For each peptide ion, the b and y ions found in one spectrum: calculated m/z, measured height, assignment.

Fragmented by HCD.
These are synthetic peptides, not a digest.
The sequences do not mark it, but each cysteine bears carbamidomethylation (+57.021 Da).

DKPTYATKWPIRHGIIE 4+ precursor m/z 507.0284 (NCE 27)
148.060	100	y1
244.129	14	b2
261.145	26	y2
431.250	2	y4
474.273	3	y12+++
532.288	4	b13+++
546.280	5	b9++
551.295	24	b14+++
560.817	3	y9++
588.990	93	b15+++
594.661	40	y15+++
626.684	31	b16+++
637.360	6	y16+++
675.388	4	y11++
710.907	3	y12++
792.438	4	y13++
826.439	6	b14++
882.981	13	b15++
905.473	3	b8
934.547	3	y8

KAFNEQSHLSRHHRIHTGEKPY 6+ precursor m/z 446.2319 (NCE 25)
182.081	49	y1
200.139	52	b2
279.134	56	y2
347.208	100	b3
347.674	47	y6++
577.645	40	y14+++
590.293	45	b5

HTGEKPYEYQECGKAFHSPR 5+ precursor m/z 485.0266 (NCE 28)
175.119	21	y1
180.106	8	y3++
239.114	40	b2
248.635	15	y4++
272.172	63	y2
325.666	14	b6++
353.843	22	y9+++
357.688	9	y6++
359.204	100	y3
425.178	23	b4
450.246	53	y8++
471.719	34	b8++
493.898	13	y12+++
496.263	26	y4
530.261	99	y9++
553.251	62	b9++
593.598	15	b15+++
594.783	70	y10++
617.280	37	b10++
623.618	44	y15+++
642.621	21	b16+++
643.331	15	y5
658.812	11	y11++
681.802	20	b11++
714.368	19	y6
740.344	11	y12++

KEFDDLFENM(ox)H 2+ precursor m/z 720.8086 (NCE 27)
156.077	100	y1
258.145	12	b2
303.112	9	y2
405.213	7	b3
417.155	13	y3
520.240	14	b4
546.198	11	y4
635.267	9	b5
693.266	15	y5
748.351	10	b6
806.350	11	y6
921.377	6	y7
1024.462	7	b8
1036.404	6	y8
1138.505	5	b9
1183.472	12	y9
1285.541	6	b10
1312.515	5	y10

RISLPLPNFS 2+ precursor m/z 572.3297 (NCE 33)
106.050	1	y1
253.118	13	y2
270.192	1	b2
284.184	6	b5++
340.726	1	b6++
357.224	2	b3
367.161	2	y3
389.253	4	b7++
446.274	1	b8++
464.214	26	y4
470.309	19	b4
519.808	7	b9++
567.361	3	b5
577.298	1	y5
674.351	1	y6
680.445	100	b6
777.498	1	b7
891.541	31	b8
1038.609	1	b9

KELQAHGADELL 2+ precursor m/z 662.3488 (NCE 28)
132.102	5	y1
245.186	11	y2
258.145	2	b2
354.195	2	b6++
371.229	3	b3
374.229	1	y3
382.706	2	b7++
418.225	3	b8++
475.738	30	b9++
499.287	2	b4
540.259	100	b10++
560.293	1	y5
570.325	4	b5
596.801	74	b11++
617.314	1	y6
707.383	14	b6
754.373	6	y7
764.405	2	b7
825.410	4	y8
835.442	4	b8
950.469	7	b9
953.469	2	y9
1066.553	5	y10
1079.512	22	b10
1192.596	5	b11
1195.595	4	y11

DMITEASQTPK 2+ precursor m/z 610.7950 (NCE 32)
147.113	5	y1
244.166	25	y2
247.075	82	b2
345.213	13	y3
360.159	10	b3
461.206	6	b4
473.272	4	y4
560.304	17	y5
631.341	36	y6
760.384	34	y7
861.431	100	y8
974.515	23	y9

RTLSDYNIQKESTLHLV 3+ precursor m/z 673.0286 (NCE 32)
118.086	16	y1
231.170	34	y2
368.229	34	y3
371.240	10	b3
458.272	12	b4
463.769	10	y8++
573.299	65	b5
669.393	11	y6
674.846	17	b11++
718.362	12	b12++
736.362	43	b6
768.886	12	b13++
798.436	25	y7
825.428	36	b14++
850.405	100	b7
880.465	14	y15++
893.958	25	b15++
926.531	30	y8
963.489	57	b8
1054.589	17	y9
1091.548	66	b9

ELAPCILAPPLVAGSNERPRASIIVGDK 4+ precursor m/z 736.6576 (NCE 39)
147.113	46	y1
243.134	100	b2
262.140	13	y2
314.171	13	b3
319.161	31	y3
418.230	19	y4
528.314	8	y10++
531.314	5	y5
557.304	8	y16+++
606.365	10	y11++
628.022	8	y18+++
660.373	66	y19+++
684.339	5	b6
692.724	100	y20+++
799.934	12	y15++
835.453	37	y16++
877.486	12	y25+++
884.987	38	y17++
941.529	28	y18++
990.055	84	y19++
1038.582	85	y20++
1074.100	28	y21++
1130.642	25	y22++
1187.184	8	y23++